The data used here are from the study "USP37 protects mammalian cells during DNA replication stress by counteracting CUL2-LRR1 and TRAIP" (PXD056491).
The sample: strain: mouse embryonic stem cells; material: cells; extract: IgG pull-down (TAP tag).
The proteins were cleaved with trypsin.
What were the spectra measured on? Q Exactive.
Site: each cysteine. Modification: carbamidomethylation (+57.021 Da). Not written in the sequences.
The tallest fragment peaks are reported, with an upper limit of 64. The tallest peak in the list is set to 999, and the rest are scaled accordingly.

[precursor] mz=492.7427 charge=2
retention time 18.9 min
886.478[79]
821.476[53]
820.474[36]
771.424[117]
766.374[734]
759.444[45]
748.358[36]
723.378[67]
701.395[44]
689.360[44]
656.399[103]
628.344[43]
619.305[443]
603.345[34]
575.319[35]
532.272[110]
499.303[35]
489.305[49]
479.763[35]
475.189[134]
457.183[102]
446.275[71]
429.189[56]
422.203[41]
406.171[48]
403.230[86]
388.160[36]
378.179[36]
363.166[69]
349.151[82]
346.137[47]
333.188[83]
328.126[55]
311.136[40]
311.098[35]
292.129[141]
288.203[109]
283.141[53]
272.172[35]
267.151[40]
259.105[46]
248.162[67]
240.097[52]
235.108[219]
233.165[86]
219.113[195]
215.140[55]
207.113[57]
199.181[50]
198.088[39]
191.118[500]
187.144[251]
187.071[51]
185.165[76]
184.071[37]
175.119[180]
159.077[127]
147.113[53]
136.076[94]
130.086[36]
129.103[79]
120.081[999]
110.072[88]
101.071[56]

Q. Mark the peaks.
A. y1 +R 175.119; y3 +VE 403.230; y4 +E 532.272; y5 +S 619.305; y6 +F 766.374; b2 +AF 219.113; y6-H2O 748.358; a2 191.118; internal FS-CO 207.113; internal FS 235.108; imm. F 120.081

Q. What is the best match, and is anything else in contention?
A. AFFSEVER 0.99